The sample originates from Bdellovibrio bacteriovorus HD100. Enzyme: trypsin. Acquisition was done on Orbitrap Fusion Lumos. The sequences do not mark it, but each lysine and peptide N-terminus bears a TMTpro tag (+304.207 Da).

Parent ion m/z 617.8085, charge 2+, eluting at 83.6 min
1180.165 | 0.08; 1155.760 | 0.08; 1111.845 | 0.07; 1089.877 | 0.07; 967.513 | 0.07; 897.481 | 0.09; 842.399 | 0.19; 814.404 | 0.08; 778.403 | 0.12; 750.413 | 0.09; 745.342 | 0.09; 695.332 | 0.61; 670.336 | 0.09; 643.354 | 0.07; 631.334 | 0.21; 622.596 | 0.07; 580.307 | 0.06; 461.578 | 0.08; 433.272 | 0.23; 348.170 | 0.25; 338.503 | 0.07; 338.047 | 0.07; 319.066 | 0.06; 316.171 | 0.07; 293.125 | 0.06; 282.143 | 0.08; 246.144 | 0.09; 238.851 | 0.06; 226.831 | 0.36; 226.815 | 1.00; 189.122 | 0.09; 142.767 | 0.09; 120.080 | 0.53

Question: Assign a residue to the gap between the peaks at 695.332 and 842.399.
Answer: A difference of 147.067 is observed; it matches phenylalanine (F), residue mass 147.068.

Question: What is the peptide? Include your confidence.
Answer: QM[+15.9949]DFFGGL 0.99

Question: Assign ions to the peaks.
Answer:
120.080 → Imm-F
189.122 → y2
246.144 → y3
433.272 → b1
580.307 → b2
631.334 → b3-CH4SO
695.332 → b3
778.403 → b4-CH4SO
814.404 → a4
842.399 → b4